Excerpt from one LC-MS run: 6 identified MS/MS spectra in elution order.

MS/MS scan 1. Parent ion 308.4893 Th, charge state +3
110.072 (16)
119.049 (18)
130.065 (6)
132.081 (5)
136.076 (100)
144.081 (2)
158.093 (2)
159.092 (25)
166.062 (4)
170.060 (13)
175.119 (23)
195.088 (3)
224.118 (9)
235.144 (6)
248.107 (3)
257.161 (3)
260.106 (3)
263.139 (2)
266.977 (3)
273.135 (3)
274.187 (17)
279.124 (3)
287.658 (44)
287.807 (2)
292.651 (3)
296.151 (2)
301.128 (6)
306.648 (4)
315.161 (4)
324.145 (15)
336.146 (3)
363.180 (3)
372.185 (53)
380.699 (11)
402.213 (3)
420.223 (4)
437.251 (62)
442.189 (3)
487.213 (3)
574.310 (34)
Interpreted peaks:
m/z 110.07: immonium H
m/z 136.08: immonium Y
m/z 158.09: y1-NH3
m/z 159.09: immonium W
m/z 175.12: y1
m/z 235.14: int. YV-CO
m/z 257.16: y2-NH3
m/z 263.14: int. YV
m/z 273.14: int. HY-CO
m/z 274.19: y2
m/z 287.66: y4^2
m/z 296.15: int. WH-CO
m/z 301.13: int. HY
m/z 324.15: int. WH
m/z 372.19: y5-NH3^2
m/z 380.70: y5^2
m/z 420.22: y3-NH3
m/z 437.25: y3
m/z 487.21: b3
m/z 574.31: y4
Proposed sequence: YWHYVR [0.99]

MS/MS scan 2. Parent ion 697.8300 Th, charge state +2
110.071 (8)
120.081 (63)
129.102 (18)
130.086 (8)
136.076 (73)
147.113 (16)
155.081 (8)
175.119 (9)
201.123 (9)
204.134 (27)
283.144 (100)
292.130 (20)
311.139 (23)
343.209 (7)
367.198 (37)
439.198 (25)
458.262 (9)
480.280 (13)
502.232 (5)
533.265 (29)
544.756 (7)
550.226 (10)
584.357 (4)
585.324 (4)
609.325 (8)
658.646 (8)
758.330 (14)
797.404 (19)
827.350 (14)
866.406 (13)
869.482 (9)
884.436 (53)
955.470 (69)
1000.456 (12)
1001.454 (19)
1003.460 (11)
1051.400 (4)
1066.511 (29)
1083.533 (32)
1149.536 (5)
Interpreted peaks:
m/z 120.08: immonium F
m/z 129.10: y1-H2O
m/z 130.09: y1-NH3
m/z 136.08: immonium Y
m/z 147.11: y1
m/z 204.13: y2
m/z 283.14: a2
m/z 292.13: int. YQ
m/z 311.14: b2
m/z 367.20: y3
m/z 439.20: b3
m/z 480.28: y4
m/z 533.27: y10-H2O^2
m/z 609.33: y5
m/z 797.40: y7
m/z 884.44: y8
m/z 955.47: y9
m/z 1066.51: y10-NH3
m/z 1083.53: y10
Proposed sequence: FYQASTSELYGK as its M+1 isotope [0.90]

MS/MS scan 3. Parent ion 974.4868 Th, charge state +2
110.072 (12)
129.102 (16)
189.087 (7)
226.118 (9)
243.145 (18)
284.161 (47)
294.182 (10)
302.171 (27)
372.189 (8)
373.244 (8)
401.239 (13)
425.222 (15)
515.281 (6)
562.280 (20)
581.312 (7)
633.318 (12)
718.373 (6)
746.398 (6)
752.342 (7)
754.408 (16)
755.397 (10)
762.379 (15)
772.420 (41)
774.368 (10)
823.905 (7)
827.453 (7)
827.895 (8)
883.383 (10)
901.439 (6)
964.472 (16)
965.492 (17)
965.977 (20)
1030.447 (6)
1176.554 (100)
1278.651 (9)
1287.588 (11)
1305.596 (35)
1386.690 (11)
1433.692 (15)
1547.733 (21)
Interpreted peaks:
m/z 110.07: immonium H
m/z 129.10: y1-H2O
m/z 189.09: b2
m/z 243.15: int. NK
m/z 284.16: b3-H2O
m/z 294.18: y2
m/z 302.17: b3
m/z 372.19: int. NKE
m/z 373.24: a4
m/z 401.24: b4
m/z 425.22: y3
m/z 515.28: b5
m/z 562.28: y4
m/z 633.32: y5
m/z 746.40: y6
m/z 754.41: b7-H2O
m/z 755.40: b7-NH3
m/z 762.38: b14^2
m/z 772.42: b7
m/z 774.37: y13^2
m/z 823.91: y14^2
m/z 827.90: b15^2
m/z 901.44: b16^2
m/z 964.47: y8
m/z 965.98: prec-NH3^2
m/z 1176.55: y10
m/z 1287.59: y11-H2O
m/z 1305.60: y11
m/z 1386.69: b13
m/z 1433.69: y12
m/z 1547.73: y13
Proposed sequence: STLVNKEPDSMLAHMFK [0.99]

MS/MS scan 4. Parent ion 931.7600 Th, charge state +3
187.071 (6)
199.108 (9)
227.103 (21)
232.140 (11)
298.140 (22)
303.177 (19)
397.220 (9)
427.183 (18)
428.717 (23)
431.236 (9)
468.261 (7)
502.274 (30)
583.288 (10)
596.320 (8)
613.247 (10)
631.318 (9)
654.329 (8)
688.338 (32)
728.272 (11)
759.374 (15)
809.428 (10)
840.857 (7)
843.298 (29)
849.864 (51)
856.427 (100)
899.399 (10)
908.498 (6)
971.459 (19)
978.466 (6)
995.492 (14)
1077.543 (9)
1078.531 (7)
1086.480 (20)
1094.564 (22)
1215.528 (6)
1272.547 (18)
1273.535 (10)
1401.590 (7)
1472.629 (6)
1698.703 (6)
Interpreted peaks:
m/z 187.07: b2
m/z 199.11: int. EP-CO
m/z 227.10: int. EP
m/z 232.14: y2
m/z 298.14: int. PEA
m/z 303.18: y3
m/z 427.18: int. PEAE
m/z 428.72: y9^2
m/z 431.24: y4
m/z 468.26: int. PLWA
m/z 502.27: y5
m/z 583.29: b5
m/z 596.32: int. PLWAQ
m/z 613.25: int. PEAEGE
m/z 631.32: y6
m/z 654.33: b6
m/z 688.34: y7
m/z 759.37: y8
m/z 840.86: y17-H2O^2
m/z 849.86: y17^2
m/z 856.43: y9
m/z 899.40: y18^2
m/z 971.46: y10
m/z 978.47: b9-NH3
m/z 995.49: b9
m/z 1077.54: b10-NH3
m/z 1086.48: y11
m/z 1094.56: b10
m/z 1215.53: y12
m/z 1272.55: y13
m/z 1401.59: y14
m/z 1472.63: y15
Proposed sequence: GEPLWAQNVVPEAEGEDDPAGEAQAGR as its M+1 isotope [0.85]

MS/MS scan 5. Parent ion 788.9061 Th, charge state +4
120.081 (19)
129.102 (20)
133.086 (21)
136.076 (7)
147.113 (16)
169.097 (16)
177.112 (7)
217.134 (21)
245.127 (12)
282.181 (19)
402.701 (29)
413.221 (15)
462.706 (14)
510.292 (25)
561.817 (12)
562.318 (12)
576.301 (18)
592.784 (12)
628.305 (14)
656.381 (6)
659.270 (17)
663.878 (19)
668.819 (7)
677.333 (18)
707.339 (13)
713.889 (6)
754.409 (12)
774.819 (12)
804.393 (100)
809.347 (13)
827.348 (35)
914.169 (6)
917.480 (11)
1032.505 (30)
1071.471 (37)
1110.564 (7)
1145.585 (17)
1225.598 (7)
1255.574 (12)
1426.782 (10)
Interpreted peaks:
m/z 120.08: immonium F
m/z 129.10: y1-H2O
m/z 147.11: y1
m/z 169.10: int. AP
m/z 217.13: int. PF-CO
m/z 245.13: int. PF
m/z 282.18: int. PAL
m/z 402.70: y8^2
m/z 413.22: int. PAPF
m/z 510.29: int. PALLD
m/z 576.30: y6
m/z 656.38: int. PFIAVQ
m/z 659.27: b8
m/z 707.34: y7
m/z 713.89: y14^2
m/z 804.39: y8
m/z 809.35: b10-H2O
m/z 827.35: b10
m/z 917.48: y9
m/z 1032.51: y10
m/z 1071.47: b12
m/z 1145.59: y11
m/z 1255.57: b14
m/z 1426.78: y14
Proposed sequence: TGGAEDGAPAPFIAVQPFPALLDLPMGSDAVK [0.90]

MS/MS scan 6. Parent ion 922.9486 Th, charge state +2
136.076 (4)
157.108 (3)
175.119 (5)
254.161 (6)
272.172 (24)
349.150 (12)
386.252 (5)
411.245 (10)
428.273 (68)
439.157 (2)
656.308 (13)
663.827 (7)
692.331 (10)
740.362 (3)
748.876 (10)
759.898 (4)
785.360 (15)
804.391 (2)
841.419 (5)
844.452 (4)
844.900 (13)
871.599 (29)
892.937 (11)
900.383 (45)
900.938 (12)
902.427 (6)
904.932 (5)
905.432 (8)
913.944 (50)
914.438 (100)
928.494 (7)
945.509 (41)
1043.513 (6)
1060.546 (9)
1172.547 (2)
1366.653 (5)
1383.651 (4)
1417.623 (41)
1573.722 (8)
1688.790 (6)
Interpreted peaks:
m/z 136.08: immonium Y
m/z 157.11: y1-H2O
m/z 175.12: y1
m/z 254.16: y2-H2O
m/z 272.17: y2
m/z 349.15: b3
m/z 411.25: y3-NH3
m/z 428.27: y3
m/z 439.16: int. GHED
m/z 656.31: b6
m/z 663.83: y11^2
m/z 692.33: y12^2
m/z 740.36: y13-NH3^2
m/z 748.88: y13^2
m/z 785.36: b7
m/z 804.39: y14-NH3^2
m/z 841.42: y15^2
m/z 900.38: b8
m/z 913.94: prec-H2O^2
m/z 914.44: prec-NH3^2
m/z 928.49: y8-NH3
m/z 945.51: y8
m/z 1043.51: y9-NH3
m/z 1060.55: y9
m/z 1172.55: y10-NH3
m/z 1383.65: y12
m/z 1417.62: b13
m/z 1573.72: b14
Proposed sequence: YGQLGHEDTTSLDRPR [0.99]

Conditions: Sample from Homo sapiens. Proteins were subjected to digestion with trypsin. The method of fragmentation was HCD.